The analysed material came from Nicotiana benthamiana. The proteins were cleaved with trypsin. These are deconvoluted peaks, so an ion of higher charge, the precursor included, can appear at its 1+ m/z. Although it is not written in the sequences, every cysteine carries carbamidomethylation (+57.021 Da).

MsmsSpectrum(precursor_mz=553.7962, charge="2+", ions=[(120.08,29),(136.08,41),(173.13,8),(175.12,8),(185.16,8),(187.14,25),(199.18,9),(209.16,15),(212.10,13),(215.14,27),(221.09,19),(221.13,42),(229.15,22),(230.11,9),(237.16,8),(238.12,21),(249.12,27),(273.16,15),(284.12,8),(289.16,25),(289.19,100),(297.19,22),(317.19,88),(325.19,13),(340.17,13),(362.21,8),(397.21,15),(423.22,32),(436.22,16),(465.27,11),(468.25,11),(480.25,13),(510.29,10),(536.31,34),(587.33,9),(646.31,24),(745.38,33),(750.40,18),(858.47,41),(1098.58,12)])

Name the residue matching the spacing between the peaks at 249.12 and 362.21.
That is a gap of 113.09, so it matches leucine or isoleucine (L/I) (residue mass 113.08).

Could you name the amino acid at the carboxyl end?
Residue: arginine (R).

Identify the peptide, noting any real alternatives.
1. TFLVEDINR (near certain, 99%)

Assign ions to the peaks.
221.13 is a2, 858.47 is y7, 745.38 is y6, 120.08 is imm(F), 249.12 is b2, 646.31 is y5, 362.21 is b3, 175.12 is y1

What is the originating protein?
Midasin (LOC104210255, A0A1U7UXD0, Nicotiana sylvestris), residues 3812 to 3820 (not unique: other genes encoding it, 4).

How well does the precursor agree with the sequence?
Calc. m/z 553.7957, error +1.0 ppm.

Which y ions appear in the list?
y1, y5, y6 and y7.